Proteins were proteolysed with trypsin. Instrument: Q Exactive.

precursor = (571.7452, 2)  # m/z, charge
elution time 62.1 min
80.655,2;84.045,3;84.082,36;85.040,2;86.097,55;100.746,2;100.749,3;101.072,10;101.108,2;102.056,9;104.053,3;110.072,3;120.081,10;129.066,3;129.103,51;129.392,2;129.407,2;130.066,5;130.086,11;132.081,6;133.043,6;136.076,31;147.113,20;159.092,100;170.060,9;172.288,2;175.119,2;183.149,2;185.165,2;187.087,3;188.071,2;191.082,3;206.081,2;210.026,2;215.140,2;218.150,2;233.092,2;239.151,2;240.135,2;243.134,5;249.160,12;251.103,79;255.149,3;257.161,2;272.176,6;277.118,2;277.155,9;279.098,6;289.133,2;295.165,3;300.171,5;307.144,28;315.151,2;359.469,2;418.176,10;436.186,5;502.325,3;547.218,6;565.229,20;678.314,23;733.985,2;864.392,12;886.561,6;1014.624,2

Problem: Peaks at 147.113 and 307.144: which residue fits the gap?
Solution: The distance between the peaks is 160.031, which fits the residue mass of cysteine (C) with carbamidomethylation, 160.031.

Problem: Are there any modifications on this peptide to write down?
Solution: Yes (carbamidomethylation on C7).

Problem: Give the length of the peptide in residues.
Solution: Residue count: 8.

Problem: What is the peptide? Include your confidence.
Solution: DYWLEEC(+57.02)K
Confidence in the match: confident, 99%

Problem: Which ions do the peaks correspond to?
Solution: imm E-H2O = 84.05, imm K-NH3 = 84.08, imm L/I = 86.10, imm K = 101.11, imm E = 102.06, y1-H2O = 129.10, y1-NH3 = 130.09, imm C(cam) = 133.04, imm Y = 136.08, y1 = 147.11, imm W = 159.09, internal LE-CO = 215.14, internal LE = 243.13, a2 = 251.10, internal WL-CO = 272.18, b2 = 279.10, y2-H2O = 289.13, internal WL = 300.17, y2 = 307.14, y3-H2O = 418.18, y3 = 436.19, y4-H2O = 547.22, y4 = 565.23, y5 = 678.31, y6 = 864.39

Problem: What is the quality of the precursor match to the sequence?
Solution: Using the theoretical m/z of 571.7448, one obtains an error of +0.7 ppm.

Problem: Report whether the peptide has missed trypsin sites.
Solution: None.

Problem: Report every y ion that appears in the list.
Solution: y1, y2, y3, y4, y5 and y6.

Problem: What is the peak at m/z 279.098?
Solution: m/z 279.098 is due to b2, that is, the first 2 residues (DY), charge 1+.